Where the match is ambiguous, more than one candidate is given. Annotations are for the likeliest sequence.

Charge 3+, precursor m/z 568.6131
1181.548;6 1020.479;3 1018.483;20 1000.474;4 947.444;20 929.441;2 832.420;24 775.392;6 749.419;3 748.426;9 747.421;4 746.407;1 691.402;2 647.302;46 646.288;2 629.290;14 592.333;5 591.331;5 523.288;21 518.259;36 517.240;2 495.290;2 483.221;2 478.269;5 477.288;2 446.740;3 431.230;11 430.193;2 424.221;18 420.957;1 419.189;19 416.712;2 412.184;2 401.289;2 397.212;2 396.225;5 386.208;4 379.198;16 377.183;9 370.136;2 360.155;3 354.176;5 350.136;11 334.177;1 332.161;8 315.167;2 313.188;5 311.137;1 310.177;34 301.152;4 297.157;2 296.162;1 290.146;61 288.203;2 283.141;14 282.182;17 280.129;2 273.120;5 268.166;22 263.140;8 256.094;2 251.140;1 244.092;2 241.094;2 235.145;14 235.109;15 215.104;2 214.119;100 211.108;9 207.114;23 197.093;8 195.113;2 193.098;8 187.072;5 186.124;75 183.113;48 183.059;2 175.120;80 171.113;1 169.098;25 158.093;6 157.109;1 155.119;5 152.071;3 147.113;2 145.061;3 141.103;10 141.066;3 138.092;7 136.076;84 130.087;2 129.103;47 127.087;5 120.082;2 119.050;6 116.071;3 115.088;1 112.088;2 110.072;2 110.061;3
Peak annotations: 214.119 is int. VN, 136.076 is Imm-Y, 175.120 is y1, 186.124 is int. GK, 290.146 is y2, 183.113 is a2, 647.302 is y5, 518.259 is y4, 310.177 is b3, 832.420 is y7, 207.114 is int. YA-CO, 523.288 is b5, 947.444 is y8, 1018.483 is y9, 419.189 is y3, 424.221 is b4, 282.182 is a3, 379.198 is y6-H2O(2+), 235.109 is int. YA, 235.145 is int. VY-CO, 629.290 is y5-H2O, 350.136 is int. YAD, 377.183 is int. NVY, 211.108 is b2, 193.098 is b2-H2O, 263.140 is int. VY, 775.392 is y6, 1181.548 is y10, 158.093 is y1-NH3, 187.072 is int. AD, 313.188 is int. VVN, 396.225 is a4, 273.120 is y2-NH3, 301.152 is int. DGK, 1000.474 is y9-H2O, 430.193 is int. DGKE, 495.290 is a5, 315.167 is int. GKE, 112.088 is Imm-R-NH3, 416.712 is y7(2+), 297.157 is int. GKE-H2O, 244.092 is int. ADG, 929.441 is b9, 334.177 is int. VYA, 157.109 is y1-H2O
Matches: {"[Gln->pyro-Glu]-QVVNVYADGKEVEDR": 0.99}
Formula: C73H114N20O27 | Mass error: +0.7 ppm | Intensity explained: 76% | Precursor neutral mass: 1702.817 Da | Order taken from the database: Q1-V2

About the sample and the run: Organism: Homo sapiens. Proteolysis was carried out with trypsin. Dissociation method: HCD.